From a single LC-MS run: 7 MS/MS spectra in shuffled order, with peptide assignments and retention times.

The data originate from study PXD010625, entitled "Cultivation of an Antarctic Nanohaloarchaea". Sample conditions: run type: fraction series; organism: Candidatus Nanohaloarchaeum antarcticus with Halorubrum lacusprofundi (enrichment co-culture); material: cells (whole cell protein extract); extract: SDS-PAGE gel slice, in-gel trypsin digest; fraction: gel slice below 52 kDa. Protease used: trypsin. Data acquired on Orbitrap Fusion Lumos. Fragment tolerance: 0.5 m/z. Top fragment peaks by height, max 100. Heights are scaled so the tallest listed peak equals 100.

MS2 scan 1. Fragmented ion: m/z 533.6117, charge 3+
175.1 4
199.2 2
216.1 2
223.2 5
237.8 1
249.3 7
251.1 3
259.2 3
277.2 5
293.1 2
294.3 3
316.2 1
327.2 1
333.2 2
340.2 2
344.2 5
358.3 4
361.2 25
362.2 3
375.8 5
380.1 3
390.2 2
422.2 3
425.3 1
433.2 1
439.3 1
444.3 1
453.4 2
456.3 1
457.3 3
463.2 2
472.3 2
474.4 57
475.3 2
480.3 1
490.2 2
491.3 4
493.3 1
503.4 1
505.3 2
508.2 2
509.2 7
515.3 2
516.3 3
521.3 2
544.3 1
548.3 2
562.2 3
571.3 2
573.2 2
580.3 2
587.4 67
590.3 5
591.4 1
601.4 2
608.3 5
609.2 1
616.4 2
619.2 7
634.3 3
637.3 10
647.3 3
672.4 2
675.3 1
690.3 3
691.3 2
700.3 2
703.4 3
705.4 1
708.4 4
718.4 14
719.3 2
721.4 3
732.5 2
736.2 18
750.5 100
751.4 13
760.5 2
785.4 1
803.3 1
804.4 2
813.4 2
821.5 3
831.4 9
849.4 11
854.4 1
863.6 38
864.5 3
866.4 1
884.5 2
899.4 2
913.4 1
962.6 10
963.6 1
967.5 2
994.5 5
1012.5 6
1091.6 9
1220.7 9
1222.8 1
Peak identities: {"y1": 175.1, "y4^2": 294.3, "y2-NH3": 344.2, "y2": 361.2, "y2 iso1": 362.2, "y5^2": 375.8, "y3-NH3": 457.3, "y3": 474.4, "y3 iso1": 475.3, "b5": 508.2, "y4": 587.4, "b6-H2O": 619.2, "b6": 637.3, "b7-H2O": 718.4, "b7-H2O iso1": 719.3, "y5-H2O": 732.5, "y11^2 or b7": 736.2, "y5": 750.5, "y5 iso1": 751.4, "b8-H2O": 831.4, "b8": 849.4, "y6": 863.6, "y6 iso1": 864.5, "y7": 962.6, "y7 iso1": 963.6, "b9-H2O": 994.5, "b9": 1012.5, "y8": 1091.6, "y9": 1220.7}
First choice: GASYEEVLYLLWR (99%)
RT: 44.2 min

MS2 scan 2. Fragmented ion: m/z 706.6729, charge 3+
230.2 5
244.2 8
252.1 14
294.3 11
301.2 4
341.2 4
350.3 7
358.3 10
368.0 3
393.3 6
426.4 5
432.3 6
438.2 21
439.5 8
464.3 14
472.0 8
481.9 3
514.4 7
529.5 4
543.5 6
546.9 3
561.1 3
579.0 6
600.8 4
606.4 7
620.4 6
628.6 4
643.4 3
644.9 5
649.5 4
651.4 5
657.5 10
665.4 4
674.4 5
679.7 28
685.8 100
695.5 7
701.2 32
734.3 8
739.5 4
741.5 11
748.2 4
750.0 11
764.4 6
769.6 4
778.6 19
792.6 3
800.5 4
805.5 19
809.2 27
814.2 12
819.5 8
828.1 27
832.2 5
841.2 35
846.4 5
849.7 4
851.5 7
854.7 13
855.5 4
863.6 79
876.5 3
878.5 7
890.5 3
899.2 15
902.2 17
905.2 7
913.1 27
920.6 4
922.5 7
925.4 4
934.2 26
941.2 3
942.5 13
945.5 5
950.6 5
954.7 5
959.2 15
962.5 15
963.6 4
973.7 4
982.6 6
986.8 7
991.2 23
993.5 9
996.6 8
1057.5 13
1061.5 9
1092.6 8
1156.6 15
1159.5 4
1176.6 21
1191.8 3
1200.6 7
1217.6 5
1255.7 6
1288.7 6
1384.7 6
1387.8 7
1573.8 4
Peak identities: {"b2": 252.1, "y2": 294.3, "y3": 393.3, "b4": 438.2, "y4": 464.3, "y9^2": 472.0, "y10^2": 529.5, "y11^2": 579.0, "b6": 606.4, "y6": 620.4, "y12^2": 628.6, "b12^2": 657.5, "b13^2": 685.8, "precursor-H2O^3": 701.2, "b7": 734.3, "b14^2": 750.0, "b15^2": 778.6, "y15^2": 792.6, "y8": 805.5, "b16^2": 828.1, "y16^2": 841.2, "b8-NH3": 846.4, "b17-H2O^2": 854.7, "b17^2": 863.6, "b18^2": 913.1, "y18^2": 934.2, "y9": 942.5, "b9-NH3": 945.5, "b9": 962.5, "b9 iso1": 963.6, "y19^2": 991.2, "y10": 1057.5, "b10": 1061.5, "y11": 1156.6, "b11": 1176.6, "y12": 1255.7, "y13": 1384.7}
First choice: HNGEPAQEVVDHGQGVAVM(ox)K (99%)
RT: 24.1 min

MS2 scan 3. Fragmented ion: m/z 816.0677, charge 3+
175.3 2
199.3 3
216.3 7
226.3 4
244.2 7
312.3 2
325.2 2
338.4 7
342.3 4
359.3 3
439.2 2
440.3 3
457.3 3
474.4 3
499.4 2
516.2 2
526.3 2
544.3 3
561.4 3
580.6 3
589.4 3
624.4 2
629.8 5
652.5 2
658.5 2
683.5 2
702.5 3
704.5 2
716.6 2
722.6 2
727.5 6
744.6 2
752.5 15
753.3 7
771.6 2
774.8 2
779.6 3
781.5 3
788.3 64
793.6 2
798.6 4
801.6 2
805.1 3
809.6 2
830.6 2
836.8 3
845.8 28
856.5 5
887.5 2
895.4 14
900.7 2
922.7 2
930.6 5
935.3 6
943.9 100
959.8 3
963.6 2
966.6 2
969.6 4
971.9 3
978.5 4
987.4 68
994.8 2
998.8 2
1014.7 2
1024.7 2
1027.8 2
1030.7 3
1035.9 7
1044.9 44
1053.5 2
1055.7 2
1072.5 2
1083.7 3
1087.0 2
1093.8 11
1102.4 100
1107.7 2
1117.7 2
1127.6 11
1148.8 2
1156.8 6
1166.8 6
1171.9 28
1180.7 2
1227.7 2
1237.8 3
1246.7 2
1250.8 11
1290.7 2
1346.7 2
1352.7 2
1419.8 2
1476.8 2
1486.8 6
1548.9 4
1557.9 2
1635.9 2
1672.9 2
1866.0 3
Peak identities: {"a2": 216.3, "b2-H2O": 226.3, "b2": 244.2, "y2": 338.4, "b3-NH3": 342.3, "b3": 359.3, "b4-NH3": 457.3, "b4": 474.4, "b5-NH3": 544.3, "b5": 561.4, "y4": 580.6, "y5": 727.5, "y12^2": 752.5, "y13^2": 788.3, "y14^2": 845.8, "y6": 856.5, "y15^2": 895.4, "y16^2": 943.9, "y7": 969.6, "y17^2": 987.4, "y18^2": 1044.9, "y19^2": 1102.4, "b20-H2O^2": 1127.6, "y20^2": 1166.8, "y10": 1250.8}
First choice: NEDDSPVDAPRPALIEFLEYR (99%)
RT: 39.5 min

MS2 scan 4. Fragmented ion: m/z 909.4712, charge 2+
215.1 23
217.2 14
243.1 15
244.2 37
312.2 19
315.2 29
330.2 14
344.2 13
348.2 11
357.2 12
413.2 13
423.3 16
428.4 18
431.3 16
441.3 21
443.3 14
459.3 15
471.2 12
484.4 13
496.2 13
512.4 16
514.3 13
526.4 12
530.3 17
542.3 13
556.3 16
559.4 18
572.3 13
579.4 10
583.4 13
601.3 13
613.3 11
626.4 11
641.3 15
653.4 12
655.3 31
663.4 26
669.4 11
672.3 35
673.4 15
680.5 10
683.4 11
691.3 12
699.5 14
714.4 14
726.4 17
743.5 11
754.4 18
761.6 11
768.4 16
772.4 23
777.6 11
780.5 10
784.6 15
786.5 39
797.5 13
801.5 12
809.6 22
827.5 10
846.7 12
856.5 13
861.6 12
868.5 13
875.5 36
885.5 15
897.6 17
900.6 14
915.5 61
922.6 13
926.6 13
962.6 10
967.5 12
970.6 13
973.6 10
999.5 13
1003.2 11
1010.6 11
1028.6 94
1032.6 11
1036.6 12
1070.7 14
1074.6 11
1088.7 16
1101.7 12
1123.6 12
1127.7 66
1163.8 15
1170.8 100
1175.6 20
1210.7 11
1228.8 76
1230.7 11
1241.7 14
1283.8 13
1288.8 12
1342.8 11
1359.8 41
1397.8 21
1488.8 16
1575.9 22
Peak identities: {"a2": 215.1, "b2": 243.1, "y2": 244.2, "b3-H2O": 312.2, "y3": 315.2, "b3": 330.2, "y4": 428.4, "a4": 431.3, "b4-H2O": 441.3, "b4": 459.3, "y5-NH3": 542.3, "y5": 559.4, "b5-H2O": 572.3, "y6": 672.3, "y12^2": 680.5, "b6": 691.3, "y7-H2O": 768.4, "b7-H2O": 772.4, "y7": 786.5, "a8": 875.5, "b8-H2O": 885.5, "precursor-H2O^2": 900.6, "y8": 915.5, "y9-H2O": 1010.6, "y9": 1028.6, "b9": 1032.6, "y10": 1127.7, "y11-H2O": 1210.7, "y11": 1228.8, "b11-H2O": 1241.7, "y12": 1359.8, "y13": 1488.8, "y14": 1575.9}
First choice: ELSEMTVLENLMLAPK (99%)
RT: 44.0 min

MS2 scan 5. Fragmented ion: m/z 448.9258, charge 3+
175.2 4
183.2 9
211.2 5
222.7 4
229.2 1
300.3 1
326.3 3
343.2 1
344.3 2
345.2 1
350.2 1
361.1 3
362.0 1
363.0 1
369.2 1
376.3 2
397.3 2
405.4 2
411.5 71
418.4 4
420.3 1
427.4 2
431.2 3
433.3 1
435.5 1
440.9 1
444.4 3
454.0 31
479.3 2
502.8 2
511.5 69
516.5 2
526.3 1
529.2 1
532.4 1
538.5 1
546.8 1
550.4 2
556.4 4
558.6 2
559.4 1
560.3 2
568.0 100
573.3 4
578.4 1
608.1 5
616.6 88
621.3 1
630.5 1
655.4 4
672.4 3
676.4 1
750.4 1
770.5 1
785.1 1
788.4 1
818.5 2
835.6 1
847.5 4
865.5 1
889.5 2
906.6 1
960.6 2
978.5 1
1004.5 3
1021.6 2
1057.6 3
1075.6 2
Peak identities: {"y1": 175.2, "a2": 183.2, "b2": 211.2, "y3^2": 222.7, "y10^3": 411.5, "y6^2": 418.4, "y3": 444.4, "y7^2": 454.0, "y8^2": 511.5, "y4-NH3": 556.4, "y9^2": 568.0, "y4": 573.3, "y10^2": 616.6, "y5": 672.4, "y6-NH3": 818.5, "y7-NH3": 889.5, "y8-NH3": 1004.5}
First choice: LPLDAYVELRR (99%)
RT: 32.8 min

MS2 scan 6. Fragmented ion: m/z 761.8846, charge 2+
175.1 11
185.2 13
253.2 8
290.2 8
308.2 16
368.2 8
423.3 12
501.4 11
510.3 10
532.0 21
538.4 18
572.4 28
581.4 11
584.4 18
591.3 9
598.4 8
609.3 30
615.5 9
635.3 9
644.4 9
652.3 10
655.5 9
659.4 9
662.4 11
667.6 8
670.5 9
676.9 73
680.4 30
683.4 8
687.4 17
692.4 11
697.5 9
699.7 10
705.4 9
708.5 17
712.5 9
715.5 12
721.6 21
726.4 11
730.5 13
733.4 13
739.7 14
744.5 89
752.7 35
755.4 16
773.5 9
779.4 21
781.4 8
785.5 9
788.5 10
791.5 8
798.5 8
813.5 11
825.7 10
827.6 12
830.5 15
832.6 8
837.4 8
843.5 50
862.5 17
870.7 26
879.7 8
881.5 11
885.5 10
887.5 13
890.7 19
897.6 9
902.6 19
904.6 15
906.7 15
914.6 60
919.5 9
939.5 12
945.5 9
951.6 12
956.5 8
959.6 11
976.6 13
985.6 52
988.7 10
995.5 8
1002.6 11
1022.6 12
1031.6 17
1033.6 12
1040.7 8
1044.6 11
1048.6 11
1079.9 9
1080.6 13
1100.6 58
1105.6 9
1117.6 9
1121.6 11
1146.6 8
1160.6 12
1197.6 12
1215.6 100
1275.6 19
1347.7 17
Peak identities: {"y1": 175.1, "b3-H2O": 290.2, "b3": 308.2, "b4": 423.3, "y4": 501.4, "a5": 510.3, "b5": 538.4, "y5": 572.4, "a6": 581.4, "b6-H2O": 591.3, "b6": 609.3, "b7-H2O": 662.4, "y13^2": 676.9, "b7": 680.4, "y6": 687.4, "y14^2": 733.4, "y7": 744.5, "precursor-H2O^2": 752.7, "b8": 779.4, "y8": 843.5, "y9": 914.6, "y10": 985.6, "b11": 1022.6, "y11": 1100.6, "b12": 1121.6, "y12": 1215.6}
First choice: GLHDDAAVGDAVQVR (99%)
RT: 26.2 min

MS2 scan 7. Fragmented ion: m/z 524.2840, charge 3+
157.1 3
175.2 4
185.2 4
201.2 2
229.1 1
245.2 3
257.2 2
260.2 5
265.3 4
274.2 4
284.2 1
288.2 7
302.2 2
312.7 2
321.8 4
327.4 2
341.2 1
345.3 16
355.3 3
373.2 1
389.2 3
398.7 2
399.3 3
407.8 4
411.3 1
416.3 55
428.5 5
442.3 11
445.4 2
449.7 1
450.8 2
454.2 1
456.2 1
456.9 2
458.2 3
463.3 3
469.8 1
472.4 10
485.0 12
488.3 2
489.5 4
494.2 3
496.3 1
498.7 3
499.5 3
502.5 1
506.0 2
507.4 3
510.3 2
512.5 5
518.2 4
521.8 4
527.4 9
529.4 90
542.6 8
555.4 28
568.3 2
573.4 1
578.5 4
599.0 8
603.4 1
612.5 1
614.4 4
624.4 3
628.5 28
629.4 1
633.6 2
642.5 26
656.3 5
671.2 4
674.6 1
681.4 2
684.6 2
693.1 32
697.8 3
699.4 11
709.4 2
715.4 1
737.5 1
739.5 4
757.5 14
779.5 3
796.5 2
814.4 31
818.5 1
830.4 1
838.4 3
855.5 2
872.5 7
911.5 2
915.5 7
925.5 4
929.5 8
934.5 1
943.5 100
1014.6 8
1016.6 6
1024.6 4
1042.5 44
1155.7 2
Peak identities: {"y1": 175.2, "a2": 260.2, "y5^2": 265.3, "y2": 274.2, "b2": 288.2, "b6^2": 321.8, "y3": 345.3, "b8^2": 407.8, "y4": 416.3, "b4": 442.3, "b9^2": 472.4, "b10^2": 521.8, "a5": 527.4, "y5": 529.4, "b5": 555.4, "b11^2": 578.5, "b6-H2O": 624.4, "y6": 628.5, "y6 iso1": 629.4, "y13^2 or b6": 642.5, "b7": 699.4, "y7-H2O": 739.5, "y7": 757.5, "b8": 814.4, "y8-NH3": 855.5, "y8": 872.5, "b9-H2O": 925.5, "y9": 929.5, "b9": 943.5, "y10": 1016.6, "b10-H2O": 1024.6, "b10": 1042.5, "b11": 1155.7}
First choice: RMPGLSGDEVLAAVR (99%)
RT: 32.6 min